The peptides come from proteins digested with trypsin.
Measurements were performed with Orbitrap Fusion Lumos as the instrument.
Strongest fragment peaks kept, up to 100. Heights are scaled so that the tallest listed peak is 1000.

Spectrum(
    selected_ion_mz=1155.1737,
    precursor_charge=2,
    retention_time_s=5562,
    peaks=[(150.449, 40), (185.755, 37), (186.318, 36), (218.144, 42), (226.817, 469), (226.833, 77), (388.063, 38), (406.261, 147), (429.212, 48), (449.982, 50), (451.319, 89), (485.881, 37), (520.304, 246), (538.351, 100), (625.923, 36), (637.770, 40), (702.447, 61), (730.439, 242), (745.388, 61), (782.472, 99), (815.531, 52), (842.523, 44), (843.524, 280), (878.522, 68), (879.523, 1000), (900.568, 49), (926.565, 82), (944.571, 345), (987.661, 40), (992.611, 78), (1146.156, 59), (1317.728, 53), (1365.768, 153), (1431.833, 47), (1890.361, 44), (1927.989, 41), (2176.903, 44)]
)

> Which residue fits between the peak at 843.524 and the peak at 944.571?
The distance between the peaks is 101.047, which fits the residue mass of threonine (T), 101.048.

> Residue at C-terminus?
K, lysine.

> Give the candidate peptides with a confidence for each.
{"[TMTpro]-TNPLLTPFELPPFSK[TMTpro]": 0.99}

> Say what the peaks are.
451.32: y1
538.35: y2
782.47: y4
879.52: y5
992.61: y6
1365.77: y9
406.26: b1
520.30: b2
730.44: b4
843.52: b5
944.57: b6
1317.73: b9
926.57: b6-H2O
702.45: a4
815.53: a5
1146.16: precursor-H2O++
429.21: int. PPFS

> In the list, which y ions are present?
y1, y2, y4, y5, y6 and y9.

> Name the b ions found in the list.
b1, b2, b4, b5, b6 and b9.